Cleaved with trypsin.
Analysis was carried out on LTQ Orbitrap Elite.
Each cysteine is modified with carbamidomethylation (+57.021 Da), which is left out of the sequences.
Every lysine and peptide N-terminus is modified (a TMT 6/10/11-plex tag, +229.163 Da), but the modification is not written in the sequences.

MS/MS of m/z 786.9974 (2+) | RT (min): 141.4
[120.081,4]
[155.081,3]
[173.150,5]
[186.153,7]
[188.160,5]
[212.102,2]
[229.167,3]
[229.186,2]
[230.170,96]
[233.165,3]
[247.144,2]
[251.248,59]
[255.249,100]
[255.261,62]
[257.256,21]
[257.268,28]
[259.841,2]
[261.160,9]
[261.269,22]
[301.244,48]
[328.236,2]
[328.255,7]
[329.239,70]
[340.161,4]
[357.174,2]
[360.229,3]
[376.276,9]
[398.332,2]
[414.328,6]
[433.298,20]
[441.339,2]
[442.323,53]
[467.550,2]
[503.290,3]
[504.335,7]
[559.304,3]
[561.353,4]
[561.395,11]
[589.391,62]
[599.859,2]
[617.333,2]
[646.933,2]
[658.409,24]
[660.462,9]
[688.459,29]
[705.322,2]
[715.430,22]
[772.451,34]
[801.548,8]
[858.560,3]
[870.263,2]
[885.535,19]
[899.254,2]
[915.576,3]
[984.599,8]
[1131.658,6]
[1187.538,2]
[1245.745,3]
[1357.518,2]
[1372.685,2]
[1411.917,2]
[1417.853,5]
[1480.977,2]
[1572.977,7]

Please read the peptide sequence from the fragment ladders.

The precursor has m/z 786.9974 and charge 2+, which gives a neutral mass of 1571.980 Da.

y ladder from the C-terminus, baseline water + proton = 19.018:
y1 376.276: +357.258 = K(+229.16)
y2 433.298: +57.022 = G
y3 504.335: +71.037 = A
y4 561.353: +57.018 = G
y5 658.409: +97.056 = P
y6 715.430: +57.021 = G
y7 772.451: +57.021 = G
y8 885.535: +113.084 = L/I
y9 984.599: +99.064 = V
MH+ exceeds the last y ion by 588.39, corresponding to an open gap

From a start of one proton (1.007), the b ions read from the N-terminal end:
b1 329.239: +328.232 = V with the terminal +229.16
b2 442.323: +113.084 = L/I
b3 589.391: +147.068 = F
b4 688.459: +99.068 = V
b5 801.548: +113.089 = L/I
b6 858.560: +57.012 = G

matched_peptide = VIFVLGGPGAGK; calculated_mass = 1571.980 Da. The steps do not tell L from I, so the letters chosen there are not shown by the ladders.

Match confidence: 99%
Annotated peaks: 120.081 (imm F); 155.081 (internal GP); 212.102 (internal GGP); 230.170 (intact tag); 233.165 (internal IF-CO); 247.144 (internal FV); 261.160 (internal IF); 301.244 (a1); 329.239 (b1); 360.229 (internal IFV); 376.276 (y1); 414.328 (a2); 433.298 (y2); 442.323 (b2); 504.335 (y3); 561.353 (y4); 561.395 (a3); 589.391 (b3); 658.409 (y5); 660.462 (a4); 688.459 (b4); 715.430 (y6); 772.451 (y7); 801.548 (b5); 858.560 (b6); 885.535 (y8); 984.599 (y9); 1572.977 (prec)